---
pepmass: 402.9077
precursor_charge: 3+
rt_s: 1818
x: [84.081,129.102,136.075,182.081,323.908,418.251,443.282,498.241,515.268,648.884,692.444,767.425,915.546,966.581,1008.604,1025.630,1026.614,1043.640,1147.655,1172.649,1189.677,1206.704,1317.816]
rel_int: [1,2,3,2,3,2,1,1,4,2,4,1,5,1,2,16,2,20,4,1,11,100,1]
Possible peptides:
  RSRDIRIKY [90%]
Chemical formula: C52H91N19O14; Cleavages seen: 2 of 8; Source protein: Pro-neuregulin-2, membrane-bound isoform (NRG2, O14511); Protein's organism: Homo sapiens; Order not fixed by the main ion series: R1-D4, I5-K8
Marked peaks: p 1206.70; b(8) 1025.63; y(5) 692.44; b(4) 515.27; imm(Y) 136.08; b(8)-NH3 1008.60; y(1) 182.08; b(6)-NH3 767.43; b(4)-NH3 498.24; imm(K-NH3) 84.08

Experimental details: The study covers Homo sapiens and Human immunodeficiency virus 1. Experimental condition: strain: CD4.221-C*12:02; material: B lymphoblastoid cells; treatment: HIV-1 NL4-3 infection; genotype: virus wild type; time: 3 days post infection; extract: HLA class I peptides (W6/32 immunoprecipitation); fraction: odd fraction pool. Which protease was used? None; the peptides were measured undigested. Data were collected on Q Exactive HF.